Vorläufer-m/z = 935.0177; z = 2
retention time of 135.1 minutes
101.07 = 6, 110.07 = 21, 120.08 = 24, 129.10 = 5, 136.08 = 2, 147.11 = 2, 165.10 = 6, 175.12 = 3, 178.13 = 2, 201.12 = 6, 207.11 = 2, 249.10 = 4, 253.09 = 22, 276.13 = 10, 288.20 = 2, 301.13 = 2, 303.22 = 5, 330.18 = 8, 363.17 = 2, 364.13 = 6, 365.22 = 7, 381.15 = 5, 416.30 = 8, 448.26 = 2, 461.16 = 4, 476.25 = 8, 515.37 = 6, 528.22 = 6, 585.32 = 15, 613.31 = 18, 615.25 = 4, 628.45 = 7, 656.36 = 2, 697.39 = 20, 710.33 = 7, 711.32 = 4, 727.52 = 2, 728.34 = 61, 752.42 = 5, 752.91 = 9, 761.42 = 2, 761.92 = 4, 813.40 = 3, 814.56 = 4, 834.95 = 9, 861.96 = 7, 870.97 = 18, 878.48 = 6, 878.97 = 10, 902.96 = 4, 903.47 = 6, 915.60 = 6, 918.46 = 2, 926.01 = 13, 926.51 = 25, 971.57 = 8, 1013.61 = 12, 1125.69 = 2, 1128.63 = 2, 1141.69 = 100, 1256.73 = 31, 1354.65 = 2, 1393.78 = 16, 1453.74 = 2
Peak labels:
- 101.07: Q immonium
- 110.07: H immonium
- 120.08: F immonium
- 129.10: y1-H2O
- 147.11: y1
- 201.12: b2
- 253.09: internal HD
- 276.13: internal FQ
- 303.22: y2
- 330.18: b3-H2O
- 381.15: internal QHD
- 416.30: y3
- 448.26: a4
- 476.25: b4
- 515.37: y4
- 528.22: internal FQHD
- 585.32: a5
- 613.31: b5
- 628.45: y5
- 697.39: y12++
- 710.33: b6-H2O
- 711.32: b6-NH3
- 727.52: y6
- 728.34: b6
- 752.42: y13-H2O++
- 752.91: y13-NH3++
- 761.42: y13++
- 814.56: y7
- 834.95: y14++
- 861.96: b15++
- 878.48: y15++
- 915.60: y8
- 926.01: prec-H2O++
- 926.51: prec-NH3++
- 1141.69: y10
- 1256.73: y11
- 1354.65: b12
- 1393.78: y12
- 1453.74: b13
Ranking:
#1 LSFQHDPETSVLVLRK (prob. 99%)
Modifications: none; Chemical formula: C84H137N23O25; Calculated mass: 1868.0156 Da; Bonds covered: 14 of 15; Source protein: Neutral alpha-glucosidase AB (GANAB, Q14697); Residues: 915-930; Neutral mass: 1868.021 Da; Order not fixed by the main ion series: P7-E8

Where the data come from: The sample was taken from Homo sapiens. Sample conditions: material: cells; extract: HLA class I bound peptides (immunoprecipitation); fraction: SCX fraction 3. MS/MS fragmentation: HCD.